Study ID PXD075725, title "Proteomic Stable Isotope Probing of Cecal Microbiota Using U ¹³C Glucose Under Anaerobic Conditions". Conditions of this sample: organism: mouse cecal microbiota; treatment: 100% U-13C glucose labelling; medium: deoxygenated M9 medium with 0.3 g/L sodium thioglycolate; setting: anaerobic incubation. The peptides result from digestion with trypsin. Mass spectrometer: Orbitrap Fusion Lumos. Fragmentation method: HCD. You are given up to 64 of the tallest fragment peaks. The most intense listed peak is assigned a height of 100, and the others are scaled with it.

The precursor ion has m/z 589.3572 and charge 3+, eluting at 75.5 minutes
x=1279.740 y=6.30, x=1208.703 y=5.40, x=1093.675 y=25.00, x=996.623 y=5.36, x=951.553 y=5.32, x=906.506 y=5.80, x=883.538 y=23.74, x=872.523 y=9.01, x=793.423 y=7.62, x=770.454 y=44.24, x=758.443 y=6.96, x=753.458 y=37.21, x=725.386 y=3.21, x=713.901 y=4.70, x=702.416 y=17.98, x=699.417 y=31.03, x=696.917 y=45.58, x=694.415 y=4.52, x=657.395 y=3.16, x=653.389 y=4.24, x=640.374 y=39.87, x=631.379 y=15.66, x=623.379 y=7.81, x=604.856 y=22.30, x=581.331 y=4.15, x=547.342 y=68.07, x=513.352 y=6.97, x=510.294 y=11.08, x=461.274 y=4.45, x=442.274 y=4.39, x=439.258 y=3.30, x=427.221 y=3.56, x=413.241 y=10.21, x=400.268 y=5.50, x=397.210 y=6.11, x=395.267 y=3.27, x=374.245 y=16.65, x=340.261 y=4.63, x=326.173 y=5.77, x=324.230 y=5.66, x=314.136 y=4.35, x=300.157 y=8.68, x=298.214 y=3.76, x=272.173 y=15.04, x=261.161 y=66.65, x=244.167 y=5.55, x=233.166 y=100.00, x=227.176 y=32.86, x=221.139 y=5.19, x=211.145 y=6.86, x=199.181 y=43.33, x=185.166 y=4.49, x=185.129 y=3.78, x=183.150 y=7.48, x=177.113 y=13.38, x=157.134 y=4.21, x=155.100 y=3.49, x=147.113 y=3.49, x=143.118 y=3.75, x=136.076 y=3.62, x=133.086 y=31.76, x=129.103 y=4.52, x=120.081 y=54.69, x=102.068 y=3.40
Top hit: FLILADPLLAGELKPR
Probability correct: 0.99
Close rivals: none in contention
Precursor error: -0.2 ppm
Intensity explained: 79%
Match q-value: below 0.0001
Measured neutral mass: 1765.050 Da
Order not fixed by the main ion series: F1-L2, G11-E12, P15-R16
Peak assignments: 272.17 (y2); 400.27 (y3); 513.35 (y4); 699.42 (y6); 442.27 (y8²⁺); 1093.68 (y10); 547.34 (y10²⁺); 1208.70 (y11); 604.86 (y11²⁺); 1279.74 (y12); 640.37 (y12²⁺); 696.92 (y13²⁺); 753.46 (y14²⁺); 261.16 (b2); 374.25 (b3); 770.45 (b7); 883.54 (b8); 996.62 (b9); 233.17 (a2); 157.13 (int(LA-CO)); 183.15 (int(PL-CO)); 185.13 (int(LA)); 199.18 (int(LI-CO)); 211.15 (int(PL)); 227.18 (int(LI)); 298.21 (int(ILA)); 300.16 (int(LAD)); 324.23 (int(PLL)); 326.17 (int(DPL)); 340.26 (int(LIL)); 395.27 (int(PLLA)); 397.21 (int(LADP)); 413.24 (int(ILAD)); 439.26 (int(DPLL)); 581.33 (int(PLLAGE)); 120.08 (F immonium)